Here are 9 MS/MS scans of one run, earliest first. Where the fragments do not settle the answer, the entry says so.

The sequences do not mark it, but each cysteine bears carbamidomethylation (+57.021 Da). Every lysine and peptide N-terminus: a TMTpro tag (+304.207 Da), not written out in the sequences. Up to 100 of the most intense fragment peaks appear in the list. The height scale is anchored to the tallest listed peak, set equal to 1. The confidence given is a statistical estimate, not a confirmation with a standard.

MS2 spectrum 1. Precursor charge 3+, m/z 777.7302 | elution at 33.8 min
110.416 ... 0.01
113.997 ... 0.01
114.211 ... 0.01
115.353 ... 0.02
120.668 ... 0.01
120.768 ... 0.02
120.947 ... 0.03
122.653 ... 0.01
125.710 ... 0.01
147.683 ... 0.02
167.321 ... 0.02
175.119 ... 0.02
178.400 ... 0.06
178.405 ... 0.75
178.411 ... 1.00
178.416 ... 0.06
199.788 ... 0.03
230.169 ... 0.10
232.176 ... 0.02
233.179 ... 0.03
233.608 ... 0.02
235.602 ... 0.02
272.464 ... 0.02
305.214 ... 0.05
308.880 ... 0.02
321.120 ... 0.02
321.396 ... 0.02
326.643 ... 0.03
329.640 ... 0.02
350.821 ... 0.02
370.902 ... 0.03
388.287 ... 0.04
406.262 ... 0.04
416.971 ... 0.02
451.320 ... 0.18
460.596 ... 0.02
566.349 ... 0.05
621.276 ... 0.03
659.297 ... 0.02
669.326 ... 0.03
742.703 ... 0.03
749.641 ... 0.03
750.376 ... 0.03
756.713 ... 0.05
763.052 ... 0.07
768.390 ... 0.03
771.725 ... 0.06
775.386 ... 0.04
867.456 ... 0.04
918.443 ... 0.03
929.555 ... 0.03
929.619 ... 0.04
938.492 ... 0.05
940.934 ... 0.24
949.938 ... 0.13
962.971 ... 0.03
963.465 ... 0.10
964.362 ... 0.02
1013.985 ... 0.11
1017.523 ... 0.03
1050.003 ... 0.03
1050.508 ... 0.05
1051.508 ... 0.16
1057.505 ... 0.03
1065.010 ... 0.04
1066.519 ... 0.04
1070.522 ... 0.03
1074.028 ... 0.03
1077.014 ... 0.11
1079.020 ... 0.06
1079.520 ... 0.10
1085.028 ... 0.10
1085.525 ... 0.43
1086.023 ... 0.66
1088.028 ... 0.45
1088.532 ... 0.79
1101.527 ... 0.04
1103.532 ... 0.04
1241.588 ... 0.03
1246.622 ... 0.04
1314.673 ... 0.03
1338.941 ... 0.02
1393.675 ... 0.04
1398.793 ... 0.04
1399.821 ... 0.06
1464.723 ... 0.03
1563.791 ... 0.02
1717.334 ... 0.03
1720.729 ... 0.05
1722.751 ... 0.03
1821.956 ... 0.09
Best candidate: TCTTVAFTQVNSEDK, carrying a sodium ion in place of a proton (+21.982 Da) at an undetermined site (0.40)
Peak annotations: 451.32 is y1, 963.47 is y14++, 771.73 is precursor-H2O+++, 305.21 is whole tag, 938.49 is b6, 566.35 is y2, 1393.68 is y9, 1246.62 is y8, 406.26 is b1, 867.46 is b5, 1464.72 is y10, 1017.52 is y6, 918.44 is y5, 750.38 is b4-H2O, 1314.67 is b9, 768.39 is b4, 1563.79 is y11

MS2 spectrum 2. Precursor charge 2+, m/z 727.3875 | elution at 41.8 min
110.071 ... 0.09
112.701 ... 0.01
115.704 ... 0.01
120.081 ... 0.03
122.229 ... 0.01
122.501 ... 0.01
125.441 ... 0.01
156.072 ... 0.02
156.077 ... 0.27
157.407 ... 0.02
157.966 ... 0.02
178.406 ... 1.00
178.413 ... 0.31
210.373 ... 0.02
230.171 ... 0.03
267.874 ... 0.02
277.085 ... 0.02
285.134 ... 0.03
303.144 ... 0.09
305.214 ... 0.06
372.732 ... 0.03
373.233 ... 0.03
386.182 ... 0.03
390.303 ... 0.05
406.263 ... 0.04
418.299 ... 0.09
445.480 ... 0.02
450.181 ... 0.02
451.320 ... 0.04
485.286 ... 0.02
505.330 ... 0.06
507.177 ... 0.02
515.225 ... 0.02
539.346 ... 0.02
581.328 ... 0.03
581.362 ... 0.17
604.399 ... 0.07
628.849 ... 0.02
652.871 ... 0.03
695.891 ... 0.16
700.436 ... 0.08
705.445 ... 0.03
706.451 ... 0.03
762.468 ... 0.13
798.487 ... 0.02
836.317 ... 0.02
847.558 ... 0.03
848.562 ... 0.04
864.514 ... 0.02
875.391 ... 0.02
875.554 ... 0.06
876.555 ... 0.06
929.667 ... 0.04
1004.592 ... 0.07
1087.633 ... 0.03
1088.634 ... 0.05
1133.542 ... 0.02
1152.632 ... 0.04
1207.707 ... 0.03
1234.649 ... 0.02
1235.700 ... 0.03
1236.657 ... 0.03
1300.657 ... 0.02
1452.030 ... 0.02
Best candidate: TVVTGIEM[+15.9949]FH (0.99)
Modified residues: oxidation on M8; Protein's organism: Homo sapiens
Peak annotations: 156.08 is y1, 762.47 is b5, 110.07 is immonium H, 303.14 is y2, 1004.59 is b7, 604.40 is b3, 876.56 is b6 M+1, 305.21 is whole tag, 505.33 is b2, 875.55 is b6, 406.26 is b1, 120.08 is immonium F, 847.56 is a6, 285.13 is y2-H2O, 1087.63 is b8-CH4SO, 386.18 is y3-CH4SO, 705.45 is b4, 515.23 is y4-CH4SO, 450.18 is y3

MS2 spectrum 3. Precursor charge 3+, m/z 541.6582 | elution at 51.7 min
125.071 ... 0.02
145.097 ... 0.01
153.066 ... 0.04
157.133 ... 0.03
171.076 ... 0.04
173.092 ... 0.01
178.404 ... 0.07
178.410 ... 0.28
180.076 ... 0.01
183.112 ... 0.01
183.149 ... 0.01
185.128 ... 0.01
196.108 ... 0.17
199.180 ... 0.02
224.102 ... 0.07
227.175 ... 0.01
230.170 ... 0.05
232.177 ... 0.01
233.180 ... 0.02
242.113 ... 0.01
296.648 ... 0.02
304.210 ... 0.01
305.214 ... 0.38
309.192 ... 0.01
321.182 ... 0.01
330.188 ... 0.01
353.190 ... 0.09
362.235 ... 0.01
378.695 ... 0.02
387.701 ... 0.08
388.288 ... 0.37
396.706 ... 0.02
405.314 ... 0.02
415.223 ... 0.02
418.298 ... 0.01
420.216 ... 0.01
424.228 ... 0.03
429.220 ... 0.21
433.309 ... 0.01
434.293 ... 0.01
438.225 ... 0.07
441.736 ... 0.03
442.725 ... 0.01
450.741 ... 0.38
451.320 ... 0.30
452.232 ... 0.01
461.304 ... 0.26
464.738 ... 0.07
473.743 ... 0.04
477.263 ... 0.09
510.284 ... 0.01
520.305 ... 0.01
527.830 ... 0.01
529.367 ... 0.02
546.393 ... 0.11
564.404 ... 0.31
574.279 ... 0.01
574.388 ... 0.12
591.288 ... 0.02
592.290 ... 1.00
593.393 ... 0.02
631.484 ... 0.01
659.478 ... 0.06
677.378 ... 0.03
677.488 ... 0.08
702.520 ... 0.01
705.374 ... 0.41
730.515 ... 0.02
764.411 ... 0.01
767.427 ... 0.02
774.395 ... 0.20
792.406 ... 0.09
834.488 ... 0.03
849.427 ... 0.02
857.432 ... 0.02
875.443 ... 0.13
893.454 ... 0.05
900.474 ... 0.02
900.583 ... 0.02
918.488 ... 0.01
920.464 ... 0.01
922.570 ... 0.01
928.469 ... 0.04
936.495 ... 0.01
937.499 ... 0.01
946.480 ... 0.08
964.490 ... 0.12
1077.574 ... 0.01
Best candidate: no peptide assigned

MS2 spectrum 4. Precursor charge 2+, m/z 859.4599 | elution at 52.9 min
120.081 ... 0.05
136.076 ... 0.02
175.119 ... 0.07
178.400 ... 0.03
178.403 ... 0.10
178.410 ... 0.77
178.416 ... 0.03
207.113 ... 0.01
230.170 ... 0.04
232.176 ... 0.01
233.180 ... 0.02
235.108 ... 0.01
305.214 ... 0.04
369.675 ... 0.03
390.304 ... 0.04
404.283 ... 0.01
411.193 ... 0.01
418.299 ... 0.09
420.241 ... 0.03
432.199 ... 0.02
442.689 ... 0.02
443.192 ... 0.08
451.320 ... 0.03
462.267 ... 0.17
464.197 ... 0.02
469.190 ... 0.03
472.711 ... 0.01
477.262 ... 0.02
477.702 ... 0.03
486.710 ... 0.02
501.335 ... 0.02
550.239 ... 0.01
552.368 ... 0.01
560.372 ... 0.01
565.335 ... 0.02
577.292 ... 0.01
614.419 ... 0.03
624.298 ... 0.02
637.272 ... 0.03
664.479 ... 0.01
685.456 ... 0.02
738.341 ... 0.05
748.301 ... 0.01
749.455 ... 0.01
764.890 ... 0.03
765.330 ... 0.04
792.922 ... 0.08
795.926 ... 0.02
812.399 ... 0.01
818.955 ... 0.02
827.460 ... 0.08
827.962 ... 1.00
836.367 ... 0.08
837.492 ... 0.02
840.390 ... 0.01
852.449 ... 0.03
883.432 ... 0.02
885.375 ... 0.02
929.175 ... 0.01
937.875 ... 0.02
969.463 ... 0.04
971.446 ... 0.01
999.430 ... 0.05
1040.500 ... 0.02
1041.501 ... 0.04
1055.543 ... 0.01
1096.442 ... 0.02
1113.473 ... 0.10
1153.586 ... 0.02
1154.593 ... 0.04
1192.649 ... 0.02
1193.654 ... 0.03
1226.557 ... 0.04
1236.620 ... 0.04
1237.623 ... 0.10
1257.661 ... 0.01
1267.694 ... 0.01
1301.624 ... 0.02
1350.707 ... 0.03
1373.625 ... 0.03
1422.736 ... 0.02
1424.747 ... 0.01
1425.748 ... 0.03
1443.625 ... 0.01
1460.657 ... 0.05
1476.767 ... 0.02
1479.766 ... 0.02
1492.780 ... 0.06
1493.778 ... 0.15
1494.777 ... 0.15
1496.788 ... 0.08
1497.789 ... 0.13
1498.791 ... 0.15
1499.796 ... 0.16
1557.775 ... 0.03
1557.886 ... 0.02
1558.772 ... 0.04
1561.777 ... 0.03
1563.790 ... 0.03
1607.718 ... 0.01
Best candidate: LM[+15.9949]LASASFDSTVR (0.80)
Peak annotations: 462.27 is y4, 418.30 is b1, 827.46 is precursor-CH4SO++, 175.12 is y1, 120.08 is immonium F, 390.30 is a1, 305.21 is whole tag, 1236.62 is y12-CH4SO, 969.46 is y9, 614.42 is b3-CH4SO, 1040.50 is y10, 501.34 is b2-CH4SO, 565.34 is b2, 1153.59 is y11, 1192.65 is b9-CH4SO, 685.46 is b4-CH4SO, 749.46 is b4, 577.29 is y5

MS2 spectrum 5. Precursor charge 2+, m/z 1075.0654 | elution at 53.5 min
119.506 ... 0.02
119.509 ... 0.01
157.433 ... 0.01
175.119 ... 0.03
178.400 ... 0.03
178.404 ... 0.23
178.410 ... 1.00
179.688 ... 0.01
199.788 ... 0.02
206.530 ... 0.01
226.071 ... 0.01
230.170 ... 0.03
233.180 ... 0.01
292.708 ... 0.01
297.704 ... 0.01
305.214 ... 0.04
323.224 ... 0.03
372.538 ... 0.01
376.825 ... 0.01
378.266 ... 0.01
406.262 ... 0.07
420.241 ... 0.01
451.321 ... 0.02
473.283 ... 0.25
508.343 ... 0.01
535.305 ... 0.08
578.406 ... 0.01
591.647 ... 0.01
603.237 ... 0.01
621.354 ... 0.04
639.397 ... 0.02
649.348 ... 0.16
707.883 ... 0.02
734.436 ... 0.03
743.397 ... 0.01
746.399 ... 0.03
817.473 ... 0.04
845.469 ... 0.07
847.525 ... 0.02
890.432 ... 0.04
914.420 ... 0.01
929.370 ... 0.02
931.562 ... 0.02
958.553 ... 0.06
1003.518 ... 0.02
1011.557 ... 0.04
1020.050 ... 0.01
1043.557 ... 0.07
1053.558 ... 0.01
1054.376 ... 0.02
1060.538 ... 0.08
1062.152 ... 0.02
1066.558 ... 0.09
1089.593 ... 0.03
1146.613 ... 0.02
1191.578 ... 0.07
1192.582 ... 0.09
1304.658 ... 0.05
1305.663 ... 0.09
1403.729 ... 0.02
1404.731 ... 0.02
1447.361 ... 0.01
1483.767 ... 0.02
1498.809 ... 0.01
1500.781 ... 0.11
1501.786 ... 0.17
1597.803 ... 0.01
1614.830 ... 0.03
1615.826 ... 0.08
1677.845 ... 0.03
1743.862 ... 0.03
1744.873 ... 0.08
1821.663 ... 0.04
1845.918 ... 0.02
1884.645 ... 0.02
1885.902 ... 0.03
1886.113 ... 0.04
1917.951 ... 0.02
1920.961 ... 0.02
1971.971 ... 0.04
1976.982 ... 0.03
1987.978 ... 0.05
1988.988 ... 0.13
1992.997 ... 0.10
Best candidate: TENPVIMGLSSQN[+0.9840]GQLR (0.95)
Modified residues: deamidation on N13; Protein's organism: Homo sapiens
Peak annotations: 473.28 is y4, 1501.79 is y14 M+1, 649.35 is b3, 1500.78 is y14, 1066.56 is precursor-NH3++, 1192.58 is y11 M+1, 1060.54 is y10, 535.31 is b2, 406.26 is b1, 845.47 is b5, 1191.58 is y11, 958.55 is b6, 1304.66 is y12, 817.47 is a5, 621.35 is a3, 305.21 is whole tag, 890.43 is y8, 746.40 is b4, 1089.59 is b7, 1743.86 is y16, 175.12 is y1, 1614.83 is y15, 1404.73 is y13 M+1, 1003.52 is y9, 1403.73 is y13, 1483.77 is y14-NH3, 1146.61 is b8, 1597.80 is y15-NH3, 378.27 is a1

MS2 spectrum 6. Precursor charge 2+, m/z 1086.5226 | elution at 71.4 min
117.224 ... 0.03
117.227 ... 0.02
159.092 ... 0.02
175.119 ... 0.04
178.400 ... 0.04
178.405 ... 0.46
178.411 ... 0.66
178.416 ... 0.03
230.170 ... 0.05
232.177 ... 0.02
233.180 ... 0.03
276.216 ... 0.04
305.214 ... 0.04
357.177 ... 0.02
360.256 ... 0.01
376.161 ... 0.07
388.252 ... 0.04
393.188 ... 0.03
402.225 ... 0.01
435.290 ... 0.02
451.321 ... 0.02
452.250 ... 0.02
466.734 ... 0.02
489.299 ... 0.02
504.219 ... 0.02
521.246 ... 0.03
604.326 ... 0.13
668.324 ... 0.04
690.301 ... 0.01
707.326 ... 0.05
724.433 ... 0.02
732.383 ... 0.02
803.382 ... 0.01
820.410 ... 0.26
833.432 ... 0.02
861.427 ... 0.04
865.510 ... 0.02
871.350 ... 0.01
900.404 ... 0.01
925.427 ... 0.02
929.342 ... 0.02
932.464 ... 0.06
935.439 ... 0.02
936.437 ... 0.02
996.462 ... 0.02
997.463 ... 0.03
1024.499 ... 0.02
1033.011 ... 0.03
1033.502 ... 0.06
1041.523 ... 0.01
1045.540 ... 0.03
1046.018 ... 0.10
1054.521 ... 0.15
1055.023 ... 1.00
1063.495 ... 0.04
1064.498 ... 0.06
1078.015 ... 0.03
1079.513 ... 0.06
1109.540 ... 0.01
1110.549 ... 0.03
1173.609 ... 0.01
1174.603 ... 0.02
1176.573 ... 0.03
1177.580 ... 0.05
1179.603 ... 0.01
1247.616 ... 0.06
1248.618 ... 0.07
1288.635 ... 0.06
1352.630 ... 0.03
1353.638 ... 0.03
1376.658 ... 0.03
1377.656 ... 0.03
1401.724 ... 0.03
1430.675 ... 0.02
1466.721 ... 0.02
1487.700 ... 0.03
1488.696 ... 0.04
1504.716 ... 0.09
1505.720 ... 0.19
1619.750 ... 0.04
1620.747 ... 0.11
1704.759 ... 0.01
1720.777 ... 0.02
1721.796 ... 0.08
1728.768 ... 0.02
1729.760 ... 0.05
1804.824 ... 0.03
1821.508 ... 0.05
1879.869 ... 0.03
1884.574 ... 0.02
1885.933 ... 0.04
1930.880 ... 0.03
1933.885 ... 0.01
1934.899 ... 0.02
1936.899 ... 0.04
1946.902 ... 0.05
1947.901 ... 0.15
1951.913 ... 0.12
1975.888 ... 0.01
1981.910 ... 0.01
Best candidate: M[+15.9949]TDQEAIQDLWQW[+31.9898]R (0.90)
Modified residues: oxidation on M1 and dioxidation on W13; Protein's organism: Homo sapiens
Peak annotations: 820.41 is y5, 1054.52 is precursor-CH4SO++, 604.33 is b3-CH4SO, 1504.72 is y11, 376.16 is y2-NH3, 1248.62 is y9 M+1, 1288.64 is b9-CH4SO, 1247.62 is y9, 932.46 is b6-CH4SO, 707.33 is y4, 861.43 is b5-CH4SO, 1063.50 is y7, 1488.70 is y11-NH3 M+1, 175.12 is y1, 305.21 is whole tag, 1619.75 is y12, 668.32 is b3, 521.25 is y3, 1176.57 is y8, 1377.66 is y10 M+1, 1353.64 is b9 M+1, 1487.70 is y11-NH3, 1376.66 is y10, 1401.72 is b10-CH4SO, 1352.63 is b9, 1078.02 is precursor-NH3++, 393.19 is y2, 732.38 is b4-CH4SO, 996.46 is b6, 925.43 is b5, 159.09 is immonium W, 489.30 is b2-CH4SO, 504.22 is y3-NH3, 935.44 is y6, 1720.78 is y13, 452.25 is b1, 1174.60 is b8-CH4SO M+1, 1109.54 is b7, 803.38 is y5-NH3, 690.30 is y4-NH3, 1173.61 is b8-CH4SO

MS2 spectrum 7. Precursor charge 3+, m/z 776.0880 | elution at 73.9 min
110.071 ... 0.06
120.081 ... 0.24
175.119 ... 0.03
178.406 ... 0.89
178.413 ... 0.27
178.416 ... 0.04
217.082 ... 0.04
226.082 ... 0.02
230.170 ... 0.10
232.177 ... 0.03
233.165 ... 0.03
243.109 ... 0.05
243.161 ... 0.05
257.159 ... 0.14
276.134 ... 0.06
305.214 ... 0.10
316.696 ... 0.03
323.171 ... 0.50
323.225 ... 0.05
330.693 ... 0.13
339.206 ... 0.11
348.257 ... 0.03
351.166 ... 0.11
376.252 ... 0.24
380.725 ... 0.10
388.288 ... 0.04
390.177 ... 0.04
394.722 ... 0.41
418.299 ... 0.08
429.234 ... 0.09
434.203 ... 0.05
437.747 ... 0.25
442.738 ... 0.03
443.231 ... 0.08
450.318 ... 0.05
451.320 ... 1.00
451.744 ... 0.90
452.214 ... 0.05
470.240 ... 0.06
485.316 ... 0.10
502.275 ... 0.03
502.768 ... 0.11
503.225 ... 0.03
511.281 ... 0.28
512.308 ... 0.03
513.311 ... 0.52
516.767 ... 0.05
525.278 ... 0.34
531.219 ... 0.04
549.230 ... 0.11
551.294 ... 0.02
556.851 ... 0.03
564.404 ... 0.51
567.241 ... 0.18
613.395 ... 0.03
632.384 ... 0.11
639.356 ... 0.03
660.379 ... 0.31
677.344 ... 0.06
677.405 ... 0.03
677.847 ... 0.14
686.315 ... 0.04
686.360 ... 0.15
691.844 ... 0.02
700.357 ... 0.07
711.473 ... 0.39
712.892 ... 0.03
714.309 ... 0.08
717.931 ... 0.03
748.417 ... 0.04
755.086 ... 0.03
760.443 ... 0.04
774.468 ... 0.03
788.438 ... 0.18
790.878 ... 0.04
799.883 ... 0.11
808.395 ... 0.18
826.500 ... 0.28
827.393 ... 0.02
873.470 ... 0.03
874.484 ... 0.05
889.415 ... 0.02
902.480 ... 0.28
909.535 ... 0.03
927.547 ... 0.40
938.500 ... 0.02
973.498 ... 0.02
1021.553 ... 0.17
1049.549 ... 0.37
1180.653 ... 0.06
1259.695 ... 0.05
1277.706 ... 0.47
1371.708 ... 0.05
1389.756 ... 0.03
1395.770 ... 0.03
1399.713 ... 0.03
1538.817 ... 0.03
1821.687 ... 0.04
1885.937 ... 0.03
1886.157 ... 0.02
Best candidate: AHFQNFPN[-17.0265]GVTDFIK (0.70)
Peak annotations: 451.32 is y1, 451.74 is b5++, 513.31 is b2, 564.40 is y2, 1277.71 is y9, 394.72 is b4++, 927.55 is y5, 711.47 is y3, 1049.55 is b6, 525.28 is b6++, 660.38 is b3, 826.50 is y4, 902.48 is b5, 120.08 is immonium F, 376.25 is b1, 808.40 is b12++, 788.44 is b4, 567.24 is PN[-17.0265]GVTD internal, 1021.55 is a6, 257.16 is b2++, 330.69 is b3++, 799.88 is b12-NH3++, 632.38 is a3, 351.17 is PN[-17.0265]GV internal, 305.21 is whole tag, 485.32 is a2, 443.23 is b5-NH3++, 700.36 is b10++, 1180.65 is y8, 276.13 is FQ internal, 110.07 is immonium H, 243.11 is QN internal, 1259.70 is y9-H2O, 874.48 is a5, 452.21 is PN[-17.0265]GVT internal, 516.77 is b6-NH3++, 1371.71 is a10, 760.44 is a4, 217.08 is TD internal, 390.18 is FQN internal, 909.54 is y5-H2O, 442.74 is b5-H2O++, 1399.71 is b10, 348.26 is a1, 712.89 is y10++, 1538.82 is y11, 639.36 is y9++, 691.84 is b10-NH3++

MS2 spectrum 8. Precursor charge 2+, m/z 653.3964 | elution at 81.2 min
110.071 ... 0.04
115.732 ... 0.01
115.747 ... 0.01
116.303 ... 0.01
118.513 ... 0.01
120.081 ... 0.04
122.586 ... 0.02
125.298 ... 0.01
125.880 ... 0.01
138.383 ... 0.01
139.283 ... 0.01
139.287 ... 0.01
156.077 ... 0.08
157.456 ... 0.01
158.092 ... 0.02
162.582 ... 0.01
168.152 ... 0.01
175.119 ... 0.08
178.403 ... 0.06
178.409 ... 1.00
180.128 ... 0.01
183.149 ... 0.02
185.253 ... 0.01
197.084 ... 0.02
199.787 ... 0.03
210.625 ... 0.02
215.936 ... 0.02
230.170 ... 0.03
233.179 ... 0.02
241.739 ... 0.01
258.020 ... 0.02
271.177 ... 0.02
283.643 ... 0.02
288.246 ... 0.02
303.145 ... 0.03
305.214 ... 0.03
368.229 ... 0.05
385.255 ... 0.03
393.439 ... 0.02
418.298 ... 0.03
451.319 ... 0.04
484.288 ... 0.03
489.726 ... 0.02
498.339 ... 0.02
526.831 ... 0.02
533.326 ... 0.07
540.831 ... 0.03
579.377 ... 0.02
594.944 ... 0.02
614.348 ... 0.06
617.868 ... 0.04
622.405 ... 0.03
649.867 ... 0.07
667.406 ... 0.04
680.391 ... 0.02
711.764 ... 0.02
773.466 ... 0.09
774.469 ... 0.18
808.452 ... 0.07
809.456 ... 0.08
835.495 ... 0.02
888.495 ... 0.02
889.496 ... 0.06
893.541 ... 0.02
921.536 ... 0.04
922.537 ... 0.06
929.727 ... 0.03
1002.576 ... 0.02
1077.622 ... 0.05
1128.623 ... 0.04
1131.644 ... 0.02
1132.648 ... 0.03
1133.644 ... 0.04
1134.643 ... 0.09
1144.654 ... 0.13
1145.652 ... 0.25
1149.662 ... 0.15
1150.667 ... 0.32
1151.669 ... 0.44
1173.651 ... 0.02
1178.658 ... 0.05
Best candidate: LDFQLPIR (0.65)
Peak annotations: 773.47 is y6, 175.12 is y1, 808.45 is b4, 533.33 is b2, 368.23 is y3-NH3, 120.08 is immonium F, 921.54 is b5, 418.30 is b1, 385.26 is y3, 305.21 is whole tag, 498.34 is y4, 893.54 is a5, 680.39 is b3, 888.50 is y7, 271.18 is y2-NH3, 158.09 is y1-NH3

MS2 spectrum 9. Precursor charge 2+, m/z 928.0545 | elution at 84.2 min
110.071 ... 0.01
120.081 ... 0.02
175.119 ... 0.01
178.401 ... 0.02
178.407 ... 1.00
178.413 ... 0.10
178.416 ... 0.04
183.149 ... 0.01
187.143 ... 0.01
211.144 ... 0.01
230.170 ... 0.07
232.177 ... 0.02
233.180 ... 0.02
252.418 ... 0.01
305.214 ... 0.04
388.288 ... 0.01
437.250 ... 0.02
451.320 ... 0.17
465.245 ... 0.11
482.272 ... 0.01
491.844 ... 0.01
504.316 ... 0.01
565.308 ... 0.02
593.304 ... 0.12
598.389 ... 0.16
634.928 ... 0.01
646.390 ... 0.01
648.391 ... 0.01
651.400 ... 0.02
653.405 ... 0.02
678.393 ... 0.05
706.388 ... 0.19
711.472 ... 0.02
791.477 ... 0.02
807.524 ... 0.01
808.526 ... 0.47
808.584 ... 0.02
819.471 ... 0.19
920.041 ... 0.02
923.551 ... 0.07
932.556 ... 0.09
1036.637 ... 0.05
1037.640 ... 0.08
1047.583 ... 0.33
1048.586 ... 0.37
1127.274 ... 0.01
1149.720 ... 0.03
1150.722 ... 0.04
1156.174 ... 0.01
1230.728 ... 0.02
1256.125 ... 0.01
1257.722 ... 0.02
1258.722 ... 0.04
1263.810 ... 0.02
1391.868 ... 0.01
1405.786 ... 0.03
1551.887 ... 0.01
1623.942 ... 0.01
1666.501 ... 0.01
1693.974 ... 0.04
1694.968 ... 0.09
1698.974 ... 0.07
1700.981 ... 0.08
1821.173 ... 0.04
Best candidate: CQLILDPIFK (0.99)
Modified residues: only the fixed ones; Protein's organism: Homo sapiens
Peak annotations: 808.53 is y4, 1048.59 is b6 M+1, 1047.58 is b6, 706.39 is b3, 819.47 is b4, 451.32 is y1, 598.39 is y2, 593.30 is b2, 465.25 is b1, 932.56 is b5, 923.55 is y5, 1036.64 is y6, 678.39 is a3, 305.21 is whole tag, 1150.72 is y7 M+1, 1149.72 is y7, 437.25 is a1, 120.08 is immonium F, 1257.72 is b8, 565.31 is a2, 791.48 is a4, 711.47 is y3, 183.15 is PI-CO internal, 211.14 is PI internal

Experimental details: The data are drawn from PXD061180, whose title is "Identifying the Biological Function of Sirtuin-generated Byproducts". Organism(s): Homo sapiens. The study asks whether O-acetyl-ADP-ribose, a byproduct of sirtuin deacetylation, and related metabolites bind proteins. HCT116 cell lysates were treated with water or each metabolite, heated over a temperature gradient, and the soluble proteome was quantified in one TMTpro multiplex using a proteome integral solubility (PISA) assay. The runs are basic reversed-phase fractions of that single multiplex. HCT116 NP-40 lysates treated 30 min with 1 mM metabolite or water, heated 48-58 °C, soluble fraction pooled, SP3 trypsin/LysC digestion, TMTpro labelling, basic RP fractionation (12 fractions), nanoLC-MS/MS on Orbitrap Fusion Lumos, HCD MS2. The sample: strain: HCT116; material: cell lysate; extract: soluble fraction after 48-58 °C heat gradient; multiplexed treatments: water control, O-acetyl-ADP-ribose, ADP-ribose, nicotinamide, NAD, AMP (1 mM each). The proteins underwent trypsin digestion. Instrument used: Orbitrap Fusion Lumos. Fragmentation used: HCD.